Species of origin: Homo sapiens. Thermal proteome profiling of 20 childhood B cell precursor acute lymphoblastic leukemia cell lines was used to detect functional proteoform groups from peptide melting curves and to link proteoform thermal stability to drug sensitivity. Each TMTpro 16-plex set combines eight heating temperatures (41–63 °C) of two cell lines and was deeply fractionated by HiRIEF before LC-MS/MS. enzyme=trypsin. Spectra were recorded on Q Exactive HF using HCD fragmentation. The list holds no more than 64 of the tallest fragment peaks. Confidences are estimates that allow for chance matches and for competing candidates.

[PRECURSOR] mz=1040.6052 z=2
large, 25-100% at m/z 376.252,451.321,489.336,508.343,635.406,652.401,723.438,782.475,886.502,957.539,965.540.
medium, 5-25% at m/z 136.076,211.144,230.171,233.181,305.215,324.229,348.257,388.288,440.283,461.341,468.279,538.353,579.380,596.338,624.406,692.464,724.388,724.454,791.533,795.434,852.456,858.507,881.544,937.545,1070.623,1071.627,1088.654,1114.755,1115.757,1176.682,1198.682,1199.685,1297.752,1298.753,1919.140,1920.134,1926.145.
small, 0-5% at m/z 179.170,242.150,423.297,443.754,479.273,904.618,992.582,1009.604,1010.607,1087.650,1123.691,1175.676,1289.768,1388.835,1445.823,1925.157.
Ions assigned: 451.321 = y1, 538.353 = y2, 635.406 = y3, 782.475 = y4, 881.544 = y5, 1009.604 = y6, 376.252 = b1, 489.336 = b2, 652.401 = b3, 723.438 = b4, 886.502 = b5, 957.539 = b6, 1070.623 = b7, 1198.682 = b8, 1297.752 = b9, 992.582 = y6-NH3, 348.257 = a1, 461.341 = a2, 624.406 = a3, 858.507 = a5, 242.150 = internal LQ, 136.076 = immonium Y, 305.215 = tag ion, 1010.607 = y6 isotope, 1071.627 = b7 isotope, 1199.685 = b8 isotope, 1298.753 = b9 isotope
Likeliest peptide: (tmtpro)-AIYAYALQVFPSK(tmtpro) as its M+1 isotope
P(correct): 50%
Other possibilities: (tmtpro)-AIYAYALQ(deam)VFPSK(tmtpro) (35%)
Protein match: Pre-mRNA-processing factor 6 (PRPF6, O94906); Location: 561-573; Protein's organism: Homo sapiens; Measured neutral mass: 2079.196 Da (M+1 peak)